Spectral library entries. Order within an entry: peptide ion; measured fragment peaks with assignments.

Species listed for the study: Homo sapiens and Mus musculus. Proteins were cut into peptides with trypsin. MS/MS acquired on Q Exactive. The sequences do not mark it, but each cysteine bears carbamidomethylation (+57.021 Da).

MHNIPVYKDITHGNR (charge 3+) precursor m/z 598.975
129.102 / 100
134.993 / 11
136.075 / 20 [Imm-Y]
147.113 / 14
159.113 / 12
169.133 / 10
175.118 / 23 [y1+]
176.019 / 14
178.053 / 29
187.107 / 9
200.139 / 10
207.111 / 15
210.025 / 21
235.105 / 10
240.134 / 10
251.149 / 9
252.080 / 10
269.105 / 36 [b2+]
351.150 / 10
383.149 / 30 [b3+]
388.226 / 11
482.310 / 10
483.242 / 10 [y4+]
496.233 / 10 [b4+]
555.293 / 10 [y14+++]
584.284 / 15 [y5+]
592.985 / 11
593.624 / 13
632.362 / 14
632.860 / 28
650.342 / 41 [y11++]
682.381 / 13
697.376 / 24 [y6+]
775.448 / 13
811.449 / 9
812.397 / 19 [y7+]
940.489 / 14 [y8+]
963.541 / 10
1103.565 / 12 [y9+]
1299.672 / 14 [y11+]
Match probability: 99%